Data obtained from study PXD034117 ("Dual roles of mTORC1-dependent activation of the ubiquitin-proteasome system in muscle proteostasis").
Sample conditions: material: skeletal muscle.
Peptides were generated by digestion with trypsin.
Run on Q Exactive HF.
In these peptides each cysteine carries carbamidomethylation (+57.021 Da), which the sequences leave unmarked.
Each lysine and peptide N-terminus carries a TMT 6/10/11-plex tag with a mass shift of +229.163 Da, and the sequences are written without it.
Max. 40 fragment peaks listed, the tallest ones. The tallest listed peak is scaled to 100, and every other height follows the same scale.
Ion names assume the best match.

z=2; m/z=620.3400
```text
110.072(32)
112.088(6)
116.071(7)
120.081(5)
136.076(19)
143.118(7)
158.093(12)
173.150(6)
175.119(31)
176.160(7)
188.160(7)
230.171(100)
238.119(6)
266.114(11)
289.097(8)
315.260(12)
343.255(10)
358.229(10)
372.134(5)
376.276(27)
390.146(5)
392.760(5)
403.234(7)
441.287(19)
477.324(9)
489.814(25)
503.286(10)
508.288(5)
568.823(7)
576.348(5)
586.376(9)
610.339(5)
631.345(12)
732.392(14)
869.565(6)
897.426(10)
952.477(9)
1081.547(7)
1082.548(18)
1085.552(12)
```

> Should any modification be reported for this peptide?
Nope.

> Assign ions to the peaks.
y1 175.119, y4 508.288, y7 897.426, b1 343.255, b2 503.286, b3 631.345, b4 732.392, b6 952.477, y1-NH3 158.093, a1 315.260, CQT-H2O internal 372.134, CQT internal 390.146, imm. R-NH3 112.088, imm. Y 136.076, intact tag 230.171

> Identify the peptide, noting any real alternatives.
1. ICQTYGLR | secure, 99%

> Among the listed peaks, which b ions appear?
b1, b2, b3, b4 and b6.